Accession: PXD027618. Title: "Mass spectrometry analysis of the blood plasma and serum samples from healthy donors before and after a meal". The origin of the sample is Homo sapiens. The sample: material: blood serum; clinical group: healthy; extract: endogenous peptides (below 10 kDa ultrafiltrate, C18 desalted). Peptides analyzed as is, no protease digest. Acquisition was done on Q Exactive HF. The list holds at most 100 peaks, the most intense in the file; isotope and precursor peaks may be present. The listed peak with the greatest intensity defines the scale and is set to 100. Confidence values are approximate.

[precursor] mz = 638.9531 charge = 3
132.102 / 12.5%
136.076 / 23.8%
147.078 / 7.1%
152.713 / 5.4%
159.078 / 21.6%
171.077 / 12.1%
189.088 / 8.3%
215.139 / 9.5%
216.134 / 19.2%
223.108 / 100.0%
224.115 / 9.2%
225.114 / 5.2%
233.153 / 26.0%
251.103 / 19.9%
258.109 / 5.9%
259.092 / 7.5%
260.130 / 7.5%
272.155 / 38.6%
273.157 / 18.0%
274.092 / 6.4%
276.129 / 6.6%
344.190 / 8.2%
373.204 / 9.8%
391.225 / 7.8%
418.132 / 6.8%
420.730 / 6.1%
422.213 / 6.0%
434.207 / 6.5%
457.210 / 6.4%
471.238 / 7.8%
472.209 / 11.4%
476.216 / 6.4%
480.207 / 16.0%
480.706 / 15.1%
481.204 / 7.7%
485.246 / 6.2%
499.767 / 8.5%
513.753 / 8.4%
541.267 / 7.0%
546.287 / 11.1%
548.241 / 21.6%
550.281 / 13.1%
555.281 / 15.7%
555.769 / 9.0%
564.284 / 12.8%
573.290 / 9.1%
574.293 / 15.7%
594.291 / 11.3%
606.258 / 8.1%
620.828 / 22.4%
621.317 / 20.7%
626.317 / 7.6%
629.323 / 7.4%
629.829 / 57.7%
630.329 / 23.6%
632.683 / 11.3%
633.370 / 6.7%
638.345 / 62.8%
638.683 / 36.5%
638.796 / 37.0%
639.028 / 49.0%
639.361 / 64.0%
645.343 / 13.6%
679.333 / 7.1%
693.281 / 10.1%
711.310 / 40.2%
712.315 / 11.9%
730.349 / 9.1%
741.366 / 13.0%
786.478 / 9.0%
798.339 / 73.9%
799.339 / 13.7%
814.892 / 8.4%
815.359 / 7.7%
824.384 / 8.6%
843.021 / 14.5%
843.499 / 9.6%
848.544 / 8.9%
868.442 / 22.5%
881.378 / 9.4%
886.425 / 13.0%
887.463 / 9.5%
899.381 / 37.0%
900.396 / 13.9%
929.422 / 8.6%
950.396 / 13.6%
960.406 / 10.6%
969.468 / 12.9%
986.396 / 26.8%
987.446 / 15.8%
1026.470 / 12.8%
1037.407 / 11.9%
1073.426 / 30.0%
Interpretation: SYSKQFTSSTSYNRGDS (secure, 99%)
Formula: C80H119N23O32; Calculated mass: 1913.8391 Da; Backbone bonds with an ion: 10 of 16; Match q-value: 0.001; Source protein: Fibrinogen alpha chain (FGA, P02671); Location: 578-594; Protein's organism: Homo sapiens; Neutral mass: 1913.837 Da
Interpreted peaks: 434.207 -> y4, 548.241 -> y5, 711.310 -> y6, 798.339 -> y7, 899.381 -> y8, 986.396 -> y9, 1073.426 -> y10, 251.103 -> b2, 594.291 -> b5, 741.366 -> b6, 929.422 -> b8, 693.281 -> y6-H2O, 881.378 -> y8-H2O, 225.114 -> b4-NH3(2+), 824.384 -> b7-H2O, 223.108 -> a2, 344.190 -> int SKQ, 136.076 -> Y immonium, 224.115 -> a2 13C, 712.315 -> y6 13C, 799.339 -> y7 13C, 900.396 -> y8 13C